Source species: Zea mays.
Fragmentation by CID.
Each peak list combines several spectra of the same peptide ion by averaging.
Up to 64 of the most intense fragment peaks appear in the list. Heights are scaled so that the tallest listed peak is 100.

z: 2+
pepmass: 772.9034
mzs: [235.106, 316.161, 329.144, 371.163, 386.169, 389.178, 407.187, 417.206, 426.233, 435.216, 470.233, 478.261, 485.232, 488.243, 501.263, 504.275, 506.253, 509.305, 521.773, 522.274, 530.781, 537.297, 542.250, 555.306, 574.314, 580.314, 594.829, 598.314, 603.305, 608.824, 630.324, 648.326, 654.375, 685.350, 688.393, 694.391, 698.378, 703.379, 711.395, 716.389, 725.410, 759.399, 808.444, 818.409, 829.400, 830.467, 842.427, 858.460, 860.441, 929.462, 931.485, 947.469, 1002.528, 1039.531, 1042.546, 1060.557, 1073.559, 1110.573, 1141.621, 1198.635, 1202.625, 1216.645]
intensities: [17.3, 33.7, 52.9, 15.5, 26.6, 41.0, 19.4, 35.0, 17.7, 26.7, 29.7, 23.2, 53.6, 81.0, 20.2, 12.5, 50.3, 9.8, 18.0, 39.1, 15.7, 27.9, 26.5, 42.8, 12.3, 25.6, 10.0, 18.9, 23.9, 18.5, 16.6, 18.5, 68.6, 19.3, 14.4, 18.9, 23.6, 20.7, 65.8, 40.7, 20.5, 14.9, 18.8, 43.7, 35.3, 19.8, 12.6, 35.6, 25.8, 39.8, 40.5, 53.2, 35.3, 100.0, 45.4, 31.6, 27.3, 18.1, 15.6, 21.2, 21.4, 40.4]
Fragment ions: y2+ +FY 329.144; y3+ +G 386.169; y4+ +V 485.232; y5+ +I 598.314; y6+ +S 685.350; y8+ +GS 829.400; y10+ +PI 1039.531; y11+ +A 1110.573; b2+ +FS 235.106; b4+ +VT 435.216; b5+ +A 506.253; b6+ +P 603.305; b7+ +I 716.389; b9+ +GS 860.441; b10+ +S 947.469; b11+ +I 1060.557; b13+ +VG 1216.645; b3-H2O+ 316.161; b4-H2O+ 417.206; b5-H2O+ 488.243; b7-H2O+ 698.378; b9-H2O+ 842.427; b10-H2O+ 929.462; b11-H2O+ 1042.546; b12-H2O+ 1141.621; b13-H2O+ 1198.635; a5+ 478.261; a7+ 688.393; int(PIGSSI) 555.306
Proposed peptide: FSVTAPIGSSIVGFY
Match probability: 99%
Elemental formula: C74H109N15O21
Theoretical neutral mass: 1543.7922 Da
Matched intensity: 55%
Backbone bonds with an ion: 10 of 14